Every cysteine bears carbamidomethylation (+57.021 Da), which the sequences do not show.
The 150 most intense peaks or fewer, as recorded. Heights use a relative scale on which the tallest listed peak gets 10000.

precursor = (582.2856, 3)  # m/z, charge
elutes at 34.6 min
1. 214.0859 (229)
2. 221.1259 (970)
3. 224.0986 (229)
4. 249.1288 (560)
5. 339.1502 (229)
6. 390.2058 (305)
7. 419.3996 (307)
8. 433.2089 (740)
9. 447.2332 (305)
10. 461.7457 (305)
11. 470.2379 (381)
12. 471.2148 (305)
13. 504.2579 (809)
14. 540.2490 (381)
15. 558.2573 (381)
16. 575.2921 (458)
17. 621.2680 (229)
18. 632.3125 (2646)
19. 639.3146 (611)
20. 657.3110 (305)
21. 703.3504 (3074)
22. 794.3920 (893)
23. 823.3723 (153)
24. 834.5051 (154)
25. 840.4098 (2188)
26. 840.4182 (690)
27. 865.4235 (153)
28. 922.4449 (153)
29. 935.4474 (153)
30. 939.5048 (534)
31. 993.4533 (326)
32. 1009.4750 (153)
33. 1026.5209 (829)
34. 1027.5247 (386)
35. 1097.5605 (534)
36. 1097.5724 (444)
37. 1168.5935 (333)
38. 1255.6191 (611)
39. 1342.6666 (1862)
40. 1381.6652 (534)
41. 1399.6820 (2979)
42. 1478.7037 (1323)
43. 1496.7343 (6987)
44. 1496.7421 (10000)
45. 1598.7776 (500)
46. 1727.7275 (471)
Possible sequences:
* FTPGSSAASVHAGAGGSGAR: near certain
Modified residues: none
Formula: C72H113N25O26
Precursor error: +3.5 ppm
Cleavages seen: 15 of 19
Residues whose order the peaks leave open: F1-T2, S17-R20
Annotated peaks:
221.1259  a(2)
249.1288  b(2)
390.2058  y(4)
447.2332  y(5)
470.2379  y(11)²⁺
504.2579  y(6)
558.2573  y(7)-NH3
575.2921  y(7)
632.3125  y(8)
703.3504  y(9)
823.3723  y(10)-NH3
840.4098  y(10)
922.4449  y(11)-NH3
1009.4750  y(12)-NH3
1026.5209  y(12)
1027.5247  y(12) 13C
1097.5605  y(13)
1168.5935  y(14)
1255.6191  y(15)
1342.6666  y(16)
1381.6652  y(17)-H2O
1399.6820  y(17)
1478.7037  y(18)-H2O
1496.7343  y(18)

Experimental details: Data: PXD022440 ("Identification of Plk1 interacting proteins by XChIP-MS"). The origin of the sample is Xenopus laevis. Sample conditions: material: chromatin immunoprecipitate from sperm nuclei replicated in egg extract; extract: formaldehyde cross-linked chromatin immunoprecipitation, in-gel tryptic digest. Proteins were digested with trypsin. MS/MS acquired on TripleTOF 4600.